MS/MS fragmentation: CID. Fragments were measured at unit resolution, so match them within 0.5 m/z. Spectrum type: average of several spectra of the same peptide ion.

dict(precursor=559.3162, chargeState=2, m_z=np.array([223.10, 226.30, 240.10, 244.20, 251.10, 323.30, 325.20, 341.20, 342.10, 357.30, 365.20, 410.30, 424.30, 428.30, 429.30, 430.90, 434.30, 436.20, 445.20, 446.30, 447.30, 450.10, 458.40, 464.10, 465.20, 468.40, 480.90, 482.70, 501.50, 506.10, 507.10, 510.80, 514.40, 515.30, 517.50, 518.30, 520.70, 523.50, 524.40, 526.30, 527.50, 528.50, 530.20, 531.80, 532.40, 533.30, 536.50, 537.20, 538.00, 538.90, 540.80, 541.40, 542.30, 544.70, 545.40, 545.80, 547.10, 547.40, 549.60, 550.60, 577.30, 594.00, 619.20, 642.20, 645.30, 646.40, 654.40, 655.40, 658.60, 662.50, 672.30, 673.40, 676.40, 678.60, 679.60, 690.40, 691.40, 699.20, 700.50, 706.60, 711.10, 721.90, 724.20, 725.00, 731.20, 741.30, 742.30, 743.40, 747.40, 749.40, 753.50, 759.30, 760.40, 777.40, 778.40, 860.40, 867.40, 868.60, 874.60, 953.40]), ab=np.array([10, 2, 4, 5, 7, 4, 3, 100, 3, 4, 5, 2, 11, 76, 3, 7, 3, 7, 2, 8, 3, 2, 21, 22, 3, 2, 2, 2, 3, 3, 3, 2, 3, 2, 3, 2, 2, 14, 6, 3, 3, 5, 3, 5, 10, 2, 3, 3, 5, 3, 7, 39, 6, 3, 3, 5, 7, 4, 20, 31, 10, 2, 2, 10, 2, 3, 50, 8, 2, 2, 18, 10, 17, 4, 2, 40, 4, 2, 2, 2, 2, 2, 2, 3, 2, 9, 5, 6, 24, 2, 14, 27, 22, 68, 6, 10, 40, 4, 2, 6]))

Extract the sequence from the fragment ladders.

For precursor m/z 559.3162 and charge 2+: neutral mass 1116.618 Da.

The y ladder begins at 19.018 (water plus a proton) and is read from the C-terminus:
y2 244.20: +225.18 = a gap that fits K/Q + P (order open)
y3 341.20: +97.00 = P
y4 428.30: +87.10 = S
y5 541.40: +113.10 = L/I
y6 654.40: +113.00 = L/I
y7 753.50: +99.10 = V
y8 867.40: +113.90 = N
Going from the last y ion to the whole peptide (MH+): 250.23 = a gap that fits C + F, or C + M(+15.99), or H + L/I, or S + Y (order open)

From the N-terminus, the b series, with one proton (1.007) as its origin:
b2 251.10: +250.09 = a gap that fits C + F, or C + M(+15.99), or H + L/I, or S + Y (order open)
b3 365.20: +114.10 = N
b4 464.10: +98.90 = V
b5 577.30: +113.20 = L/I
b6 690.40: +113.10 = L/I
b7 777.40: +87.00 = S
How far from the last b ion to MH+ minus water? 322.21 = a gap (residues unknown)

So far the sequence reads [250.09]NVLLSP[225.18], with masses in place of the unread parts. L stands for leucine or isoleucine, which have the same mass.

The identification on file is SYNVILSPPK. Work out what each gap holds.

The gap of 250.09 is SY, calculated 250.095.
The gap of 225.18 is PK, calculated 225.148.
Calculated mass 1116.618 Da; observed 1116.618 Da.

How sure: confident
Interpreted peaks: 223.10 (a2), 244.20 (y2), 251.10 (b2), 341.20 (y3), 365.20 (b3), 410.30 (y4-H2O), 428.30 (y4), 429.30 (y4 13C), 436.20 (a4), 464.10 (b4), 465.20 (b4 13C), 541.40 (y5), 542.30 (y5 13C), 550.60 (precursor-H2O 2+), 577.30 (b5), 654.40 (y6), 655.40 (y6 13C), 672.30 (b6-H2O), 690.40 (b6), 691.40 (b6 13C), 753.50 (y7), 759.30 (b7-H2O), 777.40 (b7), 778.40 (b7 13C), 867.40 (y8), 868.60 (y8 13C)